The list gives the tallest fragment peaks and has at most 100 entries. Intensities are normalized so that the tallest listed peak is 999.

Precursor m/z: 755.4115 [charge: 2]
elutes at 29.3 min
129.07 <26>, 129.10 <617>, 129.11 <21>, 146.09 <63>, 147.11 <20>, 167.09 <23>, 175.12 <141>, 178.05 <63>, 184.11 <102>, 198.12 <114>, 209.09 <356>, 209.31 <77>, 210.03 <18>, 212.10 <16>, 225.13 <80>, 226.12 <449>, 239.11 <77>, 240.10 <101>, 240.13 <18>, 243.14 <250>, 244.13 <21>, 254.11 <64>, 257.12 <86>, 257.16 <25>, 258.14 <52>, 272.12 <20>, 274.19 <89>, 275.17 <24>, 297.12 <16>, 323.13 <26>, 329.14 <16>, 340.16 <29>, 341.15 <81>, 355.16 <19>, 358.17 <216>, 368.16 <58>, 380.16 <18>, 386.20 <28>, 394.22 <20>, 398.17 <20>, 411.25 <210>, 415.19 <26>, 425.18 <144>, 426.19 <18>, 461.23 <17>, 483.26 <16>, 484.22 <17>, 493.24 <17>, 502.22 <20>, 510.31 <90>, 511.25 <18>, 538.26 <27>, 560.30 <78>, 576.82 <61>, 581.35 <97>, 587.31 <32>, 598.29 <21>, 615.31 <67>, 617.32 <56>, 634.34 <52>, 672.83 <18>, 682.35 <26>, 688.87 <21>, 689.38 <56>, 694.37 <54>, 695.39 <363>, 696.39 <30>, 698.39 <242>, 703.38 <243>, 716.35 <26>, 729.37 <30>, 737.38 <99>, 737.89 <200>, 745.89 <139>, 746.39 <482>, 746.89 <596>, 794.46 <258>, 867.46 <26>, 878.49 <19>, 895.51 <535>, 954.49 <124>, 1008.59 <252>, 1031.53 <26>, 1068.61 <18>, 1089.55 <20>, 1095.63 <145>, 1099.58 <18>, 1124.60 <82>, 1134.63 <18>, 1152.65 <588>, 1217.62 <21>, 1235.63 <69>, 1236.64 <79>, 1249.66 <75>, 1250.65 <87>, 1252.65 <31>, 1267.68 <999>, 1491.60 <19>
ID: NKDGSLTVNAVHVR - 99%
Modifications: none; Chemical formula: C63H108N22O21; Calculated mass: 1508.8059 Da; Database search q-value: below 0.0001; From protein: Secreted protein (RAM_03835, A0A9R0NRF1); Residues: 180-193; Protein's organism: Amycolatopsis mediterranei; Stretches of unproven order: none
Fragment ions: 175.12 (y1+), 274.19 (y2+), 411.25 (y3+), 510.31 (y4+), 581.35 (y5+), 695.39 (y6+), 794.46 (y7+), 895.51 (y8+), 1008.59 (y9+), 1095.63 (y10+), 1152.65 (y11+), 576.82 (y11++), 1267.68 (y12+), 634.34 (y12++), 698.39 (y13++), 243.14 (b2+), 358.17 (b3+), 415.19 (b4+), 502.22 (b5+), 615.31 (b6+), 716.35 (b7+), 1099.58 (b11+), 1236.64 (b12+), 257.16 (y2-NH3+), 394.22 (y3-NH3+), 1134.63 (y11-H2O+), 1249.66 (y12-H2O+), 1250.65 (y12-NH3+), 689.38 (y13-H2O++), 225.13 (b2-H2O+), 226.12 (b2-NH3+), 340.16 (b3-H2O+), 341.15 (b3-NH3+), 398.17 (b4-NH3+), 484.22 (b5-H2O+), 598.29 (b6-NH3+), 587.31 (a6+), 746.89 (p-NH3++), 240.13 (int. GSL-H2O), 244.13 (int. KD), 258.14 (int. GSL), 386.20 (int. TVNA), 129.11 (immonium R)

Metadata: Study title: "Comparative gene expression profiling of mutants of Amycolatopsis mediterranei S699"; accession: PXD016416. The sample was prepared from Amycolatopsis mediterranei S699. Experimental condition: material: cells. Enzyme used for proteolysis: trypsin. Instrument = Q Exactive.